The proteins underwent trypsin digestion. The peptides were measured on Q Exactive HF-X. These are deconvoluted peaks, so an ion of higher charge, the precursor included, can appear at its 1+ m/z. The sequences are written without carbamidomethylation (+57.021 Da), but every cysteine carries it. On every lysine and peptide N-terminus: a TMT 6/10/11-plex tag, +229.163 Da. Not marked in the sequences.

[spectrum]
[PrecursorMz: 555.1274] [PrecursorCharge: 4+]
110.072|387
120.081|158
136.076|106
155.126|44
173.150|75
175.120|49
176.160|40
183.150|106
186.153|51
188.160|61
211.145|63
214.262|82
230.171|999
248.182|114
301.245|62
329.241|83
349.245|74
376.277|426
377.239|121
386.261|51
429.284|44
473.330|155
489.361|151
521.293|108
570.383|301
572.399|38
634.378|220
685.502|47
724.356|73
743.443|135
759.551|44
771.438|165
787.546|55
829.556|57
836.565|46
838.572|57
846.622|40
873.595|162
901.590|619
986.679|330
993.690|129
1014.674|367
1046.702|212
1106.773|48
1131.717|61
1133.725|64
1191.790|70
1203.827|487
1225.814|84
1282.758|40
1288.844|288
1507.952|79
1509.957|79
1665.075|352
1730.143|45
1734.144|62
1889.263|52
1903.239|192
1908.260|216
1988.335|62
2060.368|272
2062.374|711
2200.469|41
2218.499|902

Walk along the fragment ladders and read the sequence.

Taking the precursor at m/z 555.1274 with its charge of 4+, we get a neutral mass of 2216.480 Da.

Start at 19.018 (water plus a proton) and follow the y series from the C-terminus:
y1 376.277: +357.259 = K(+229.16)
y2 489.361: +113.084 = L/I
y3 846.622: +357.261 = K(+229.16)
y4 993.690: +147.068 = F
y5 1106.773: +113.083 = L/I
y6 1203.827: +97.054 = P
y? 1889.263: +685.436 = residues left unassigned
Last y ion to MH+: 328.22 = V with the terminal +229.16

From a start of one proton (1.007), the b ions read from the N-terminal end:
b1 329.241: +328.234 = V with the terminal +229.16
b3 787.546: +458.305 = a gap (could be K(+229.16) + T, in either order)
b4 901.590: +114.044 = N
b5 1014.674: +113.084 = L/I

Together the steps give V<gap 458.305>NLPLFKLK, with each open stretch written as its mass. L stands for leucine or isoleucine, which have the same mass.

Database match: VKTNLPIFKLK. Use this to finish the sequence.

458.305 Da is K(+229.16)T, whose residues add up to 458.306.
Its calculated mass is 2216.480 Da, and the precursor gives 2216.480.

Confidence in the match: 0.99
Labelled peaks: 230.171 [intact tag]; 901.590 [b4]; 1203.827 [y6]; 376.277 [y1]; 1014.674 [b5]; 986.679 [a5]; 873.595 [a4]; 120.081 [Imm-F]; 489.361 [y2]; 993.690 [y4]; 329.241 [b1]; 301.245 [a1]; 787.546 [b3]; 1889.263 [y10]; 1106.773 [y5]; 759.551 [a3]; 846.622 [y3]